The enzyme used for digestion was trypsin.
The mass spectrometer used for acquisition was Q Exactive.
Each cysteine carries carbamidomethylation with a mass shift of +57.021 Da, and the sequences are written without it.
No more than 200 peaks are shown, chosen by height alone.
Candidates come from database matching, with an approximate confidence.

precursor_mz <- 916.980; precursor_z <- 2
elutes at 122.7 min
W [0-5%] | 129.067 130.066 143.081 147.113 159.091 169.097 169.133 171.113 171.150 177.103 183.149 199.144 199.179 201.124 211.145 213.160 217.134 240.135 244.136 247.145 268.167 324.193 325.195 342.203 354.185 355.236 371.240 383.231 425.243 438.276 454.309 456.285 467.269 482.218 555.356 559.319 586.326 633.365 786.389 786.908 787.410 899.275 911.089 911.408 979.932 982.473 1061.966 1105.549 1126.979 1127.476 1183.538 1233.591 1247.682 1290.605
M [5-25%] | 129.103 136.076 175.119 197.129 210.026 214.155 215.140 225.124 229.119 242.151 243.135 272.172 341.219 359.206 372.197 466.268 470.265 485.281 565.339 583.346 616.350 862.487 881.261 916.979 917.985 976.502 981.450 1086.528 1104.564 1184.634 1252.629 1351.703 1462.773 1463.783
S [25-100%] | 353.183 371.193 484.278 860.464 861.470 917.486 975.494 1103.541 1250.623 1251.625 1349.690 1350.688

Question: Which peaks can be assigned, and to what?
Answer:
175.119 y1
201.124 internal-SL
213.160 internal-LV
214.155 internal-LQ-CO
215.140 a2
225.124 b2-H2O
242.151 internal-LQ
243.135 b2
244.136 b2 iso1
247.145 internal-VF
272.172 y2
341.219 internal-QLV
353.183 b3-H2O
354.185 b3-H2O iso1
355.236 internal-LQL
359.206 y3
371.193 b3
372.197 b3 iso1
456.285 a4
466.268 b4-H2O
467.269 b4-H2O iso1
484.278 b4
485.281 b4 iso1
559.319 y5
565.339 b5-H2O
583.346 b5
786.908 y14-H2O++
787.410 y14-NH3++
860.464 y8
861.470 y8 iso1
916.979 p++
975.494 y9
976.502 y9 iso1
1086.528 y10-NH3
1103.541 y10
1233.591 y11-NH3
1250.623 y11
1251.625 y11 iso1
1252.629 y11 iso2
1349.690 y12
1350.688 y12 iso1
1351.703 y12 iso2
1462.773 y13
1463.783 y13 iso1

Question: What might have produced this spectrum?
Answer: ELQLVFQDPFGSLSPR (fairly confident)

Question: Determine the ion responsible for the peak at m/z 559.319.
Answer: m/z: 559.319 | Ion: y5 | Description: the last 5 residues (SLSPR), charge 1+

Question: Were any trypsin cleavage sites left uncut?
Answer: There are none.